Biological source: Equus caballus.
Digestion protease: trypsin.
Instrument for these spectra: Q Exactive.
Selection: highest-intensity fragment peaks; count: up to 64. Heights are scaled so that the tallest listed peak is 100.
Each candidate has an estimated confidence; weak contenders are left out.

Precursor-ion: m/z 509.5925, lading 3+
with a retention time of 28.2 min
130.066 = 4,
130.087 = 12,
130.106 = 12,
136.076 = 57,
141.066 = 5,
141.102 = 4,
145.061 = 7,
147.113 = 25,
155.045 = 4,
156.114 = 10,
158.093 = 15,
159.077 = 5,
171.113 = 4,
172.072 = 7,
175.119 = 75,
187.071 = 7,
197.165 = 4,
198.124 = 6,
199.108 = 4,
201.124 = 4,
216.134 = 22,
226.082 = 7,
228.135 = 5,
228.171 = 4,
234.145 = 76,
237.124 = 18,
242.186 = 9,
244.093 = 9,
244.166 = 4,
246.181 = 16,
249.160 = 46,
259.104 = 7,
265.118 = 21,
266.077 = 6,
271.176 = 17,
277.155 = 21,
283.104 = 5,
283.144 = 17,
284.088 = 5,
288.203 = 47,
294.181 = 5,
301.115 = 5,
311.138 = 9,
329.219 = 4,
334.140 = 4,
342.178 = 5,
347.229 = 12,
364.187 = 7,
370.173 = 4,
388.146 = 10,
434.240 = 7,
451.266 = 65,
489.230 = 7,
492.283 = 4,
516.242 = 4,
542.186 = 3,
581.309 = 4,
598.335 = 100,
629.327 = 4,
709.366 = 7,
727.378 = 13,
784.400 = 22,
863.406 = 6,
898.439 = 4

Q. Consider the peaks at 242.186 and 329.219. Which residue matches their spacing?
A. The distance between the peaks is 87.033, which fits the residue mass of serine (S), 87.032.

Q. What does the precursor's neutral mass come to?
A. 1525.756 Da, i.e. (m/z − 1.00728) × 3.

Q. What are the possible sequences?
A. IKSGNENGEFYLR
Confidence in the match: 99%

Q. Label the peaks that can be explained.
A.
| m/z | ion |
|---|---|
| 136.08 | imm(Y) |
| 145.06 | internal-SG |
| 158.09 | y1-NH3 |
| 159.08 | internal-GE-CO |
| 172.07 | internal-GN |
| 175.12 | y1 |
| 187.07 | internal-GE |
| 198.12 | internal-KS-H2O |
| 216.13 | internal-KS |
| 226.08 | internal-NE-H2O |
| 242.19 | b2 |
| 244.09 | internal-NE |
| 249.16 | internal-YL-CO |
| 259.10 | internal-SGN |
| 271.18 | y2-NH3 |
| 277.16 | internal-YL |
| 283.10 | internal-GNE-H2O |
| 283.14 | internal-FY-CO |
| 288.20 | y2 |
| 301.12 | internal-GNE |
| 311.14 | internal-FY |
| 329.22 | b3 |
| 334.14 | internal-GEF |
| 388.15 | internal-SGNE |
| 434.24 | y3-NH3 |
| 451.27 | y3 |
| 581.31 | y4-NH3 |
| 598.34 | y4 |
| 629.33 | b6 |
| 709.37 | y5-H2O |
| 727.38 | y5 |
| 784.40 | y6 |
| 898.44 | y7 |